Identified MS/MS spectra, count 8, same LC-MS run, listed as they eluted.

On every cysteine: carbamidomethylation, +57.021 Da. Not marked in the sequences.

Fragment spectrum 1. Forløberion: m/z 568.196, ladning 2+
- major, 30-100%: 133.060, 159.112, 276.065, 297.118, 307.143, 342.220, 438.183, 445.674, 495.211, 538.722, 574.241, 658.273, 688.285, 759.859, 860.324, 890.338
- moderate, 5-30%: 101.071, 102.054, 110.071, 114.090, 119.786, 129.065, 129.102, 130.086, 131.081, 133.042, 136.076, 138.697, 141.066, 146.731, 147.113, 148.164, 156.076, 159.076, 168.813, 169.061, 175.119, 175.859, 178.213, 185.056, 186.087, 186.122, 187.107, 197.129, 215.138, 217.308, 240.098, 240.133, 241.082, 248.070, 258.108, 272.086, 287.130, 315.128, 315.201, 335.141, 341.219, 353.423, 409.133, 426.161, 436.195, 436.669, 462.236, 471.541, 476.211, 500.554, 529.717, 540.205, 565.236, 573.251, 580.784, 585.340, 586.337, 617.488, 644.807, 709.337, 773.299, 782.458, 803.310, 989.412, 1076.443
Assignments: y(1) +K 147.113 | y(2) +C 307.143 | y(3) +M 438.183 | y(5) +GY 658.273 | y(6) +D 773.299 | y(7) +S 860.324 | b(2) +DC 276.065 | y(1)-H2O 129.102 | y(1)-NH3 130.086 | a(2) 248.070 | Imm-C(cam) 133.042 | Imm-Y 136.076
Candidate: DCSDGYMCK
Match confidence: confident
Cleavages seen: 6 of 8; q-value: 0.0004

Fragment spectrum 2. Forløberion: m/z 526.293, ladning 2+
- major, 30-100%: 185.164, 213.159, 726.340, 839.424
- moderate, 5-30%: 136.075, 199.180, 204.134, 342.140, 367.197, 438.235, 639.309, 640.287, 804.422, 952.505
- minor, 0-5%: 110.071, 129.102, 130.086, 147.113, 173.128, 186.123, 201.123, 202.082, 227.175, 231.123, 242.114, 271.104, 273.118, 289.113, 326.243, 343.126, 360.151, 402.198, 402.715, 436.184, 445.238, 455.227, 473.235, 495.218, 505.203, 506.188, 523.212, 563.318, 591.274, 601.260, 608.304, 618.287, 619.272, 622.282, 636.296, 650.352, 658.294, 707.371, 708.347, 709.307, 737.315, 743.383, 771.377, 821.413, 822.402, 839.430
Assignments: y(1) +K 147.113 | y(2) +G 204.134 | y(3) +Y 367.197 | y(4) +A 438.235 | y(6) +NS 639.309 | y(7) +S 726.340 | y(8) +I 839.424 | y(9) +I 952.505 | b(2) +VI 213.159 | b(3) +I 326.243 | y(1)-H2O 129.102 | y(1)-NH3 130.086 | y(2)-H2O 186.123 | y(6)-NH3 622.282 | y(7)-NH3 709.307 | y(8)-H2O 821.413 | y(8)-NH3 822.402 | a(2) 185.164 | internal IS-CO 173.128 | internal II-CO 199.180 | internal IS 201.123 | internal SN 202.082 | internal II 227.175 | internal SNS-H2O 271.104 | internal NSA 273.118 | internal SNS 289.113 | internal SNSA 360.151 | internal ISNS 402.198 | internal NSAY 436.184 | Imm-Y 136.075
Candidate: VIISNSAYGK
Match confidence: confident
Cleavages seen: 8 of 9; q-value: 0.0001
Looks chimeric with: YNDKHIPGSPFTAK, charge 3, m/z 525.60; its peaks: y(5) 563.318 | y(6) 650.352 | b(5) 658.294 | y(7) 707.371 | b(6) 771.377 | y(8) 804.422

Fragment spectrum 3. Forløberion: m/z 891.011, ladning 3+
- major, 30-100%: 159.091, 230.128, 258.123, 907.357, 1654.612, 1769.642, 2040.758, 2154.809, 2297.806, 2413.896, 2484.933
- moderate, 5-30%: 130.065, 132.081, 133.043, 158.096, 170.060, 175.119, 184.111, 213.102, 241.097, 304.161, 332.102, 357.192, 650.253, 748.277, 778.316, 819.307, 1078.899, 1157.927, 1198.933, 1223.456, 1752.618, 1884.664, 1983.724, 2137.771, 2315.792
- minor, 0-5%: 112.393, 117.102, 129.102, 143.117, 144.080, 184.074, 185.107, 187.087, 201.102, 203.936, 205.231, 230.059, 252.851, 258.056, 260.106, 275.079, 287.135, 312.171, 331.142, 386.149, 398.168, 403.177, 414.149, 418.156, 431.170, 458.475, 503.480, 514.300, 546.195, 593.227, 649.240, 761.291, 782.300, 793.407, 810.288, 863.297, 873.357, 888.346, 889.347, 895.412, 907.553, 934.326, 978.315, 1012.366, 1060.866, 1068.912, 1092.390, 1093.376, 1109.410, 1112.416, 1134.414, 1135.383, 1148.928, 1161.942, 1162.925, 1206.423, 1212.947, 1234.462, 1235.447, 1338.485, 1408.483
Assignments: y(1) +R 175.119 | y(2) +E 304.161 | y(4) +CE 593.227 | y(5) +G 650.253 | y(6) +Q 778.316 | y(7) +E 907.357 | y(9) +SD 1109.410 | y(10) +N 1223.456 | y(11) +D 1338.485 | y(13) +CR 1654.612 | y(14) +D 1769.642 | y(15) +D 1884.664 | y(16) +V 1983.724 | y(17) +G 2040.758 | y(18) +N 2154.809 | y(19)^2 +C 1157.927 | y(20) +V 2413.896 | y(21) +A 2484.933 | b(2) +WA 258.123 | b(3) +V 357.192 | y(2)-NH3 287.135 | y(6)-NH3 761.291 | y(7)-H2O 889.347 | y(9)-NH3 1092.390 | y(10)-NH3 1206.423 | y(14)-NH3 1752.618 | y(15)-NH3^2 934.326 | y(17)-NH3^2 1012.366 | y(18)-NH3 2137.771 | y(19)-NH3 2297.806 | y(20)-NH3^2 1198.933 | y(21)-NH3^2 1234.462 | a(2) 230.128 | internal VC 260.106 | internal CN 275.079 | internal AVC 331.142 | internal CNG 332.102 | internal VCNG 431.170 | Imm-C(cam) 133.043 | Imm-W 159.091
Candidate: WAVCNGVDDCRDNSDEQGCEER
Match confidence: confident
Cleavages seen: 18 of 21; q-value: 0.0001

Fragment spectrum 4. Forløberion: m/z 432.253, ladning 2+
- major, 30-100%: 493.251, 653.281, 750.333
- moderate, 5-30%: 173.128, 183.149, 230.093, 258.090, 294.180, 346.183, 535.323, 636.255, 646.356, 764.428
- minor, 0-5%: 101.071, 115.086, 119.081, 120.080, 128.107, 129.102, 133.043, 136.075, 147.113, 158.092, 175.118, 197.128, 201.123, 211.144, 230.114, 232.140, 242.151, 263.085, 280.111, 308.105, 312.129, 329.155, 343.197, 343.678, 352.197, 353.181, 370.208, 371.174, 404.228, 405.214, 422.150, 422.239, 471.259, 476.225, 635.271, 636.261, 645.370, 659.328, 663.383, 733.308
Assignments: y(1) +K 147.113 | y(2) +F 294.180 | y(3) +Q 422.239 | y(4) +L 535.323 | y(5) +Q 663.383 | y(6) +T 764.428 | b(2) +VT 201.123 | y(1)-H2O 129.102 | y(3)-H2O 404.228 | y(3)-NH3 405.214 | y(5)-NH3 646.356 | a(2) 173.128 | Imm-Q 101.071 | Imm-F 120.080
Candidate: VTQLQFK
Match confidence: probable
Cleavages seen: 6 of 6; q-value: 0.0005
Looks chimeric with: LPCFNGR, charge 2, m/z 432.21; its peaks: y(1) 175.118 | b(2) 211.144 | y(2) 232.140 | y(3) 346.183 | b(3) 371.174 | y(4) 493.251 | y(5) 653.281 | y(6) 750.333

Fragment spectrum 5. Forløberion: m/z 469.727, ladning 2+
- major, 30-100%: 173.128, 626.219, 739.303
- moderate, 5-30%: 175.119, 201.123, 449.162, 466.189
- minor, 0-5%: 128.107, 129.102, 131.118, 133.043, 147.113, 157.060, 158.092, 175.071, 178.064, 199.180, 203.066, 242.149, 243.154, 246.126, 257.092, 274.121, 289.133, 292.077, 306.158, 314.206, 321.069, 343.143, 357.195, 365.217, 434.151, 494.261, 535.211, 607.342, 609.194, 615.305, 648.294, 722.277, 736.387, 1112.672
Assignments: y(1) +K 147.113 | y(3) +FA 365.217 | y(4) +E 494.261 | y(5) +L 607.342 | y(6) +E 736.387 | b(2) +SD 203.066 | y(1)-H2O 129.102 | y(2)-NH3 201.123 | a(2) 175.071
Candidate: SDELEFAK
Match confidence: probable
Cleavages seen: 5 of 7; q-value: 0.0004

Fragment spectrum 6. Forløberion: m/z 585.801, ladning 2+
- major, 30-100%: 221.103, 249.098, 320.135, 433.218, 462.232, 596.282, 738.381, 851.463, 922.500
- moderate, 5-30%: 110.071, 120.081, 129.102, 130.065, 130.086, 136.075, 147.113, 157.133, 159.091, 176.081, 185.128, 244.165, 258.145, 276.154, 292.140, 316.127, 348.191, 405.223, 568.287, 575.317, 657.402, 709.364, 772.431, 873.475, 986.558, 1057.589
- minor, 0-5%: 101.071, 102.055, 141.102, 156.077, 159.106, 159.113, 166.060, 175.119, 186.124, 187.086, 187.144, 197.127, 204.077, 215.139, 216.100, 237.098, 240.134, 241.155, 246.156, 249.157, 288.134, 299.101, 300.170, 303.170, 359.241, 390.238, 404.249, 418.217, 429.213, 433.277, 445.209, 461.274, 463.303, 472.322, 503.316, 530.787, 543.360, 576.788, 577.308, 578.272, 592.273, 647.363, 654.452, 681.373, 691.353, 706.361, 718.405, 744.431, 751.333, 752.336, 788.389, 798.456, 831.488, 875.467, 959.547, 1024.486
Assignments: y(1) +K 147.113 | y(2) +E 276.154 | y(3) +W 462.232 | y(4) +I 575.317 | y(5) +Y 738.381 | y(6) +L 851.463 | y(7) +A 922.500 | b(2) +[Gln->pyro-Glu]-QH 249.098 | b(3) +A 320.135 | b(4) +L 433.218 | b(5) +Y 596.282 | b(6) +I 709.364 | b(8) +WE 1024.486 | y(1)-H2O 129.102 | y(1)-NH3 130.086 | y(2)-H2O 258.145 | y(3)-NH3 445.209 | b(5)-H2O 578.272 | b(6)-H2O 691.353 | a(2) 221.103 | a(3) 292.140 | a(4) 405.223 | a(5) 568.287 | a(6) 681.373 | internal AL-CO 157.133 | internal AL 185.128 | internal WE-CO 288.134 | internal IW 300.170 | internal WE 316.127 | internal ALY 348.191 | internal LYI 390.238 | internal IWE 429.213 | internal ALYI 461.274 | internal YIWE 592.273 | Imm-Q 101.071 | Imm-E 102.055 | Imm-H 110.071 | Imm-Y 136.075 | Imm-W 159.091
Candidate: [Gln->pyro-Glu]-QHALYIWEK
Match confidence: confident
Cleavages seen: 7 of 8; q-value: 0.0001

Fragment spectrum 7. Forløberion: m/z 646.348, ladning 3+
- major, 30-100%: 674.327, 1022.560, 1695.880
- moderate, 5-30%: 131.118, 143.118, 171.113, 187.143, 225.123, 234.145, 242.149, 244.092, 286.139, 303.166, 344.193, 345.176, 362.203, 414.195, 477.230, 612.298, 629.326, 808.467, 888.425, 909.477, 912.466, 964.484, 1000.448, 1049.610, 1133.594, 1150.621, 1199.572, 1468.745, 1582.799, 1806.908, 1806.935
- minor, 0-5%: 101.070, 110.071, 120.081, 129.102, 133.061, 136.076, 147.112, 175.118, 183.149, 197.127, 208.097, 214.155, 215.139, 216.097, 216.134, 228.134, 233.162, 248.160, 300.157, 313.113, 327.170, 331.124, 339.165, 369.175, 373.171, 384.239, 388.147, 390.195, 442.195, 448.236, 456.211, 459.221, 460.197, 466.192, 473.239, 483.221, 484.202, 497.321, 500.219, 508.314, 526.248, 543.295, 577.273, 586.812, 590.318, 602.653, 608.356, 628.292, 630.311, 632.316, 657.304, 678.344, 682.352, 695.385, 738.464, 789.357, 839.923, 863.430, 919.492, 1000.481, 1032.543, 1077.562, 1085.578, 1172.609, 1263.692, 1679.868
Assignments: y(1) +R 175.118 | y(3) +CL 448.236 | y(4) +E 577.273 | y(5) +P 674.327 | y(6) +D 789.357 | y(7) +V 888.425 | y(10) +PVD 1199.572 | y(11)^2 +R 678.344 | y(12) +L 1468.745 | y(13) +N 1582.799 | y(14) +L 1695.880 | y(15)^2 +Q 912.466 | b(2) +LQ 242.149 | b(6) 738.464 | b(9) +PVD 1049.610 | b(11) +VD 1263.692 | y(5)-NH3 657.304 | y(14)-NH3^2 839.923 | y(15)-NH3 1806.908 | b(2)-NH3 225.123 | a(2) 214.155 | internal PV 197.127 | internal LN 228.134 | internal LNLR 497.321 | internal PECL 500.219 | internal PVDVD 526.248 | Imm-Q 101.070
Candidate: LQLNLRPVDVDPECLR
Match confidence: confident
Cleavages seen: 12 of 15; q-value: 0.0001

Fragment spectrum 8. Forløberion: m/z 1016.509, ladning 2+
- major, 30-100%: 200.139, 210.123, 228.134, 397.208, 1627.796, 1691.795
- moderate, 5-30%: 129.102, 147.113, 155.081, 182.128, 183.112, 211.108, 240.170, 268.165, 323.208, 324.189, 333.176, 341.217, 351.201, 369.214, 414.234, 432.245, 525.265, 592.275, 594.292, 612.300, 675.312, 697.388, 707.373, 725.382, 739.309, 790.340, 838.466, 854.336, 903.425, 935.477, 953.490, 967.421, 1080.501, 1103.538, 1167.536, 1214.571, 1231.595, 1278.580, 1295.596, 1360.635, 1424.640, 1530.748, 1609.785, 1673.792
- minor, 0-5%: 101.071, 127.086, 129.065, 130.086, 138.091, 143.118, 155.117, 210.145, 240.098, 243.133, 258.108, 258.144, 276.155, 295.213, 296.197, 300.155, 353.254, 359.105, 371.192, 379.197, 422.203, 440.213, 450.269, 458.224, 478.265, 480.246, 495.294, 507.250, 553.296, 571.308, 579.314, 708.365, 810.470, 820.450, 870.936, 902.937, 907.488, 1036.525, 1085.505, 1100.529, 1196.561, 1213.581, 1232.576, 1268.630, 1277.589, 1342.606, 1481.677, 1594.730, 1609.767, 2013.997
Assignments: y(1) +K 147.113 | y(2) +E 276.155 | y(3) +G 333.176 | y(4) +V 432.245 | y(5) +C 592.275 | y(6) +M[Oxidation] 739.309 | y(7) +D 854.336 | y(8) +L 967.421 | y(9) +L 1080.501 | y(10) +S 1167.536 | y(11) +Q 1295.596 | y(12) +E 1424.640 | y(14) +GL 1594.730 | y(15) +P 1691.795 | y(16)^2 +I 902.937 | b(2) +QV 228.134 | b(3) +I 341.217 | b(5) +PG 495.294 | y(1)-H2O 129.102 | y(1)-NH3 130.086 | y(2)-H2O 258.144 | y(4)-H2O 414.234 | y(6)-CH4SO 675.312 | y(7)-CH4SO 790.340 | y(8)-CH4SO 903.425 | y(10)-CH4SO 1103.538 | y(11)-CH4SO 1231.595 | y(11)-H2O 1277.589 | y(12)-CH4SO 1360.635 | y(14)-CH4SO 1530.748 | y(15)-CH4SO 1627.796 | y(15)-H2O 1673.792 | b(2)-H2O 210.123 | b(2)-NH3 211.108 | b(3)-H2O 323.208 | b(3)-NH3 324.189 | b(5)-NH3 478.265 | b(9)-NH3 935.477 | a(1) 101.071 | a(2) 200.139 | internal PG-CO 127.086 | internal PG 155.081 | internal EQ-H2O 240.098 | internal LE 243.133 | internal EQ 258.108 | internal IPG 268.165 | internal GLE 300.155 | internal LEQ 371.192 | internal PGLE 397.208 | internal LEQS 458.224 | internal PGLEQ 525.265 | internal PGLEQS 612.300
Candidate: QVIPGLEQSLLDM[Oxidation]CVGEK
Match confidence: confident
Cleavages seen: 16 of 17; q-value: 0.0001

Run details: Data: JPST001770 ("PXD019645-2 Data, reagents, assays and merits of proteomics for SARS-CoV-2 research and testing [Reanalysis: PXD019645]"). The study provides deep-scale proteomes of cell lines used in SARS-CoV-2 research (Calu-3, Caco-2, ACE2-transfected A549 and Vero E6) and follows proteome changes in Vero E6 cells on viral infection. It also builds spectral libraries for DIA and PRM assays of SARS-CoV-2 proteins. enzyme=trypsin. The mass spectrometer was Orbitrap Fusion Lumos.